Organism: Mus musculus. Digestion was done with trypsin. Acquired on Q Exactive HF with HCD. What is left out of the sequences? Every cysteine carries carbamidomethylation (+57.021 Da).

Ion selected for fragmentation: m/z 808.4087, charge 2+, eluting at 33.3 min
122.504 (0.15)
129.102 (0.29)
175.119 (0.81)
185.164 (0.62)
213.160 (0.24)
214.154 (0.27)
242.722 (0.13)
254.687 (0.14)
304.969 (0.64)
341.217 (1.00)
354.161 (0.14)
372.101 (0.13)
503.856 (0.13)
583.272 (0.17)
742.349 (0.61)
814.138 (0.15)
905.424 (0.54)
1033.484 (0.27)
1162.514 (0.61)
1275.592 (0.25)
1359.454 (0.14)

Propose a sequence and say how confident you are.
1. IVQIEQYSGASQHR, 0.99

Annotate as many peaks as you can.
175.119 = y1, 185.164 = a2, 213.160 = b2, 341.217 = b3, 742.349 = y7, 905.424 = y8, 1033.484 = y9, 1162.514 = y10, 1275.592 = y11